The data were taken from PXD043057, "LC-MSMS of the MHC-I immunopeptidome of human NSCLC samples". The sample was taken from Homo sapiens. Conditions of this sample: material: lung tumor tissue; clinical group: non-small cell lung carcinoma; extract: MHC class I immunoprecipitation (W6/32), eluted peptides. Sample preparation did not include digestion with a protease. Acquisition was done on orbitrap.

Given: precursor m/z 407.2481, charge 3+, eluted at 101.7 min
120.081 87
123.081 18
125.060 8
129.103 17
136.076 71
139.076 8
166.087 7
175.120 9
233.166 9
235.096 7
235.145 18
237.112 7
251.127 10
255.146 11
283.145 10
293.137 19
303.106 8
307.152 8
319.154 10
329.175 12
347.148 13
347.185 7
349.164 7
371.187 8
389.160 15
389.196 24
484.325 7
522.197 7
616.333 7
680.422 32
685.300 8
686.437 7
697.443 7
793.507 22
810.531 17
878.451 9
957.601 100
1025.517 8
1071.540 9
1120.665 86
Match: VYFLGRLVPR
Match probability: 0.99
Modifications: none | Calculated mass: 1218.7237 Da | Backbone bonds with an ion: 6 of 9 | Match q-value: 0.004 | Order not shown by the fragments: G5-R6, L7-P9
Annotated peaks: 120.081 imm. F; 136.076 imm. Y; 175.120 y_1; 235.145 a_2; 255.146 y_2-NH3; 484.325 y_4; 680.422 y_6-NH3; 697.443 y_6; 793.507 y_7-NH3; 810.531 y_7; 957.601 y_8; 1120.665 y_9